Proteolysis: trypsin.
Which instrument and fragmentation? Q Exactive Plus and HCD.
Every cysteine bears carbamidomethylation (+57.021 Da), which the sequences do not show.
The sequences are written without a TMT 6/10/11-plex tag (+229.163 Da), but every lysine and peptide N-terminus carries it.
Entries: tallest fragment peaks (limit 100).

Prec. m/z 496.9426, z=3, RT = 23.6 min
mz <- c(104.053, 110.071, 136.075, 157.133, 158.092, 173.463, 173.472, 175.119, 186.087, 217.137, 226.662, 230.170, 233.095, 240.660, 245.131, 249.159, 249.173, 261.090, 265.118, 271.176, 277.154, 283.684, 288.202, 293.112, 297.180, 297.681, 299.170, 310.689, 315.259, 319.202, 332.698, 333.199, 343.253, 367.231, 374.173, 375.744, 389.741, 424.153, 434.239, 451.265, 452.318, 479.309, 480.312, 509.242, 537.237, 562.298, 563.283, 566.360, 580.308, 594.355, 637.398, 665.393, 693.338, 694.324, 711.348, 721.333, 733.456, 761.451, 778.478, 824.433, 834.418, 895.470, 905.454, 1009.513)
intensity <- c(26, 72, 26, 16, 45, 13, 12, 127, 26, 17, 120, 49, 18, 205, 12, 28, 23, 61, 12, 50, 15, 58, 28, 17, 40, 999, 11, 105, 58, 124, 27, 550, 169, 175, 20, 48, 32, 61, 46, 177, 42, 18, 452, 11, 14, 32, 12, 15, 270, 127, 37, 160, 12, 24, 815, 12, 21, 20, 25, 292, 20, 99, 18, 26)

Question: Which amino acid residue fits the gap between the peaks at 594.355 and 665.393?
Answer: Observed difference: 71.038. Matching residue: alanine (A). Residue mass: 71.037.

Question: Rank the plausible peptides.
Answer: IHNAIMEYIR
Assignment confidence: 0.99

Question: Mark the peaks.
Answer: 104.053 imm. M | 110.071 imm. H | 136.075 imm. Y | 158.092 y1-NH3 | 175.119 y1 | 186.087 int. NA | 217.137 int. IM-CO | 230.170 intact tag | 233.095 int. ME-CO | 240.660 b2^2 | 245.131 int. IM | 249.159 int. YI-CO | 261.090 int. ME | 265.118 int. EY-CO | 271.176 y2-NH3 | 277.154 int. YI | 288.202 y2 | 293.112 int. EY | 297.681 b3^2 | 299.170 int. NAI | 315.259 a1 | 333.199 b4^2 | 343.253 b1 | 374.173 int. IME | 389.741 b5^2 | 424.153 int. MEY | 434.239 y3-NH3 | 451.265 y3 | 452.318 a2 | 480.312 b2 | 537.237 int. IMEY | 562.298 y4-H2O | 563.283 y4-NH3 | 566.360 a3 | 580.308 y4 | 594.355 b3 | 637.398 a4 | 665.393 b4 | 693.338 y5-H2O | 694.324 y5-NH3 | 711.348 y5 | 761.451 b5-NH3 | 778.478 b5 | 824.433 y6 | 895.470 y7 | 1009.513 y8